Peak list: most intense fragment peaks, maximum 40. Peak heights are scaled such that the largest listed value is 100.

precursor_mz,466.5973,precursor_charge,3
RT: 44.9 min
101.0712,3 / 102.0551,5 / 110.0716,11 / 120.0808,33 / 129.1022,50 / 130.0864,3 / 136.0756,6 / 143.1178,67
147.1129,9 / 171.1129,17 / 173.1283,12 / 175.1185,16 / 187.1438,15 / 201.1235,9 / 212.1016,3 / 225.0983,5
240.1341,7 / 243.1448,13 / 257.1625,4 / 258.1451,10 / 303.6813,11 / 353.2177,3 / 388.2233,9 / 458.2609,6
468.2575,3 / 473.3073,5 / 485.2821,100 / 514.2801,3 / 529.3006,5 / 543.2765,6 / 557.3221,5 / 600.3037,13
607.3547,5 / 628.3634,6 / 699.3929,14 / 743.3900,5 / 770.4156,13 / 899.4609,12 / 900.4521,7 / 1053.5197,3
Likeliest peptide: GLSLKEAVDPNVR
Confidence in the match: 0.99
PTMs: none; Calculated monoisotopic mass: 1396.7674 Da; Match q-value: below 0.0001; Protein match: Quaternary amine transport ATP-binding protein (IGS65_002935, A0AAX1K3U8); Taxon: Streptococcus mutans; Neutral mass: 1396.770 Da; Residues whose order the peaks leave open: G1-L2, N11-V12
Interpreted peaks: 102.0551 = imm. E, 143.1178 = a2, 171.1129 = b2, 173.1283 = int. LS-28, 175.1185 = y1, 201.1235 = int. LS, 212.1016 = int. PN, 240.1341 = b3-18, 243.1448 = y4(2+), 257.1625 = y2-17, 258.1451 = b3, 353.2177 = b4-18, 388.2233 = y3, 458.2609 = int. SLKE, 468.2575 = y4-17, 485.2821 = y4, 514.2801 = y9(2+), 600.3037 = y5, 628.3634 = b6, 699.3929 = b7, 770.4156 = y7, 899.4609 = y8

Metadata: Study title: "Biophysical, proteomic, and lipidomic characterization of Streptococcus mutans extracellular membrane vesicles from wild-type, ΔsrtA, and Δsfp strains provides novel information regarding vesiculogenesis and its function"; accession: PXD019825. Sample origin: Streptococcus mutans serotype C. The sample: material: cytoplasmic membrane; medium: Terleckyj defined medium; genotype: wild type. For digestion, trypsin was used. These spectra were measured on Q Exactive HF.